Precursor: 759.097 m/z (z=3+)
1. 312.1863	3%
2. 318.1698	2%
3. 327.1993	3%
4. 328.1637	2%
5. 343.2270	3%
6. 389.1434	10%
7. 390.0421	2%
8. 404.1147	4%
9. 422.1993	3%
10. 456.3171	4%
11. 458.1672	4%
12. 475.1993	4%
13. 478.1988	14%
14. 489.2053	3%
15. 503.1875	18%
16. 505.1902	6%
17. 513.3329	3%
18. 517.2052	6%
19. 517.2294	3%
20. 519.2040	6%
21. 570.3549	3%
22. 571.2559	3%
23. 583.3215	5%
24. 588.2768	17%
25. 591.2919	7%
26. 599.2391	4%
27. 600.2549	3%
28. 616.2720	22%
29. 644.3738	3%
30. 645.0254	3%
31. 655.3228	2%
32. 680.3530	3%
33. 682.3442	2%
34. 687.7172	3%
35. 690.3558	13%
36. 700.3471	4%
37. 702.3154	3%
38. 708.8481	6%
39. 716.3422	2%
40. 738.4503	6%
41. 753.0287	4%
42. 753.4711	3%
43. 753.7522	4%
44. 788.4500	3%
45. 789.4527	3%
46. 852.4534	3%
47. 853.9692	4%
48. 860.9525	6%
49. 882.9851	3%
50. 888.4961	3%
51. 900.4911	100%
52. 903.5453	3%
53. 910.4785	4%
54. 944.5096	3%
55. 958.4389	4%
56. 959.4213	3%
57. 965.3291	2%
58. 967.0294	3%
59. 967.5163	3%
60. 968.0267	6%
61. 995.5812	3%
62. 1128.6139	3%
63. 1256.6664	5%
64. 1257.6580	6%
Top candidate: [Carbamidomethyl]-KTLLGPAYGSPIEHAQVLPVK, probability 15%; else KTLLGPAYGSPIEH[Carbamidomethyl]AQVLPVK, probability 10%; else K[Carbamidomethyl]TLLGPAYGSPIEHAQVLPVK, probability 5%
Positional isomers that this scan does not fully resolve.
Ions assigned (best match): {"860.95": "b16++", "738.45": "b7", "456.32": "y4", "910.48": "b17++", "570.35": "b5", "967.03": "b18++", "513.33": "b4"}

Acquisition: The sample derives from Mus musculus. Conditions of this sample: method: nanoLC-MS/MS, timsTOF Pro. Digestion protease: trypsin.